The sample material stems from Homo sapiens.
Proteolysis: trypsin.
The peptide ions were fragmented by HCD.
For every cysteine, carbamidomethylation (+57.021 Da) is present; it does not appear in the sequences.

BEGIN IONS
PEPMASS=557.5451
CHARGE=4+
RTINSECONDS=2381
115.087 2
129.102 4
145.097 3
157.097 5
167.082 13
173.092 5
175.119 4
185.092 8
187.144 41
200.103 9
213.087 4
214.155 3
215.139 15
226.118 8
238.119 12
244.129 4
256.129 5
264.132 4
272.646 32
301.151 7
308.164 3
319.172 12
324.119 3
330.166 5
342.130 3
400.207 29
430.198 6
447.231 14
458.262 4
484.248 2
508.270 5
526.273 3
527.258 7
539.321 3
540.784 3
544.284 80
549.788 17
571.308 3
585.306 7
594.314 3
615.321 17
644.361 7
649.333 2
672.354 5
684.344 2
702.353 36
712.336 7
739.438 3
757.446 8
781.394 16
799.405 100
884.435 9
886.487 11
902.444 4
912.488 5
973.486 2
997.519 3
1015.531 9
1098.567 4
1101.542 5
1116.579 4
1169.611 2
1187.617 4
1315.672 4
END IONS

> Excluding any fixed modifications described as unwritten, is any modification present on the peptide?
No, none.

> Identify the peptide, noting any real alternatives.
TLDKVSLEETAQLPSAPQGSR
P(correct): 99%
Next best: nothing close

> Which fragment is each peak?
799.405 = y8, 544.284 = y5, 187.144 = a2, 702.353 = y7, 272.646 = y5++, 400.207 = y8++, 615.321 = y6, 549.788 = b10-H2O++, 781.394 = y8-H2O, 215.139 = b2, 447.231 = y4, 167.082 = PS-H2O internal, 319.172 = y3, 238.119 = PSA-H2O internal, 886.487 = b8, 1015.531 = b9, 200.103 = AQ internal, 226.118 = PQ internal, 757.446 = b7, 185.092 = PS internal, 585.306 = b11-H2O++, 301.151 = TAQ internal, 527.258 = y5-NH3, 644.361 = b6, 508.270 = b9++, 256.129 = PSA internal, 157.097 = PS-CO internal, 173.092 = TA internal, 912.488 = y9, 330.166 = b3, 1098.567 = b10-H2O, 1315.672 = b12, 458.262 = b4, 1187.617 = b11, 175.119 = y1, 264.132 = y5-NH3++, 244.129 = DK internal, 1116.579 = b10, 539.321 = b5-H2O, 739.438 = b7-H2O, 594.314 = b11++, 145.097 = TA-CO internal, 308.164 = y6++, 526.273 = y5-H2O, 997.519 = b9-H2O, 684.344 = y7-H2O, 649.333 = b12-H2O++, 1169.611 = b11-H2O